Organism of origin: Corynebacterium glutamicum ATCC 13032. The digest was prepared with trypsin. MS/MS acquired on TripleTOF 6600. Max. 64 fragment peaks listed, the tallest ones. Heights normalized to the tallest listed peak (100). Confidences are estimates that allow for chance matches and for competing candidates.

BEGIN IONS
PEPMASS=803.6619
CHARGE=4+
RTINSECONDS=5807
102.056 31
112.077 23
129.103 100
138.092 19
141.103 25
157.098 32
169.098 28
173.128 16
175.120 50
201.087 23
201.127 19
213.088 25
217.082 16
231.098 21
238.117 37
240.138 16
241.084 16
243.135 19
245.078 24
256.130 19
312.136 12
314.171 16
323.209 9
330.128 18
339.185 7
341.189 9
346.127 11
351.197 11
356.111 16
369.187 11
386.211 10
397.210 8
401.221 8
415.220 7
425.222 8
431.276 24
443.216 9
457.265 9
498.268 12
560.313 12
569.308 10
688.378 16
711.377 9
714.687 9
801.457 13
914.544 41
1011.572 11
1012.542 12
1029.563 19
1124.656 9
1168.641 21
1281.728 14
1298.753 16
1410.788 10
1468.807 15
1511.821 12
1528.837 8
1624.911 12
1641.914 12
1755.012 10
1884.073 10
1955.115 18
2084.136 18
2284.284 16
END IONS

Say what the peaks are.
m/z 175.120: y(1)
m/z 431.276: y(3)
m/z 560.313: y(4)
m/z 688.378: y(5)
m/z 801.457: y(6)
m/z 914.544: y(7)
m/z 1029.563: y(8)
m/z 1298.753: y(10)
m/z 1528.837: y(12)
m/z 1641.914: y(13)
m/z 1755.012: y(14)
m/z 1884.073: y(15)
m/z 1955.115: y(16)
m/z 2084.136: y(17)
m/z 2284.284: y(19)
m/z 157.098: b(2)
m/z 1011.572: y(8)-H2O
m/z 1012.542: y(8)-NH3
m/z 1168.641: y(9)-NH3
m/z 1281.728: y(10)-NH3
m/z 1410.788: y(11)-NH3
m/z 1511.821: y(12)-NH3
m/z 1624.911: y(13)-NH3
m/z 129.103: a(2)
m/z 141.103: int(PA-CO)
m/z 169.098: int(PA)
m/z 201.087: int(EA)
m/z 213.088: int(ET-H2O)
m/z 217.082: int(ED-CO)
m/z 231.098: int(ET)
m/z 238.117: int(PAS-H2O)
m/z 243.135: int(IE)
m/z 245.078: int(ED)
m/z 256.130: int(PAS)
m/z 314.171: int(IEA)
m/z 330.128: int(EAE)
m/z 346.127: int(DET)
m/z 443.216: int(IEAE)
m/z 457.265: int(ELLT)
m/z 102.056: Imm-E

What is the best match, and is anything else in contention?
{"GVEEDETPASIEAELLTEIRDLLQEQKR": "secure, 99%"}

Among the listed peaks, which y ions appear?
y1, y3, y4, y5, y6, y7, y8, y10, y12, y13, y14, y15, y16, y17 and y19.

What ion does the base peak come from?
m/z 129.103 = a(2); the first 2 residues (GV), charge 1+, minus CO.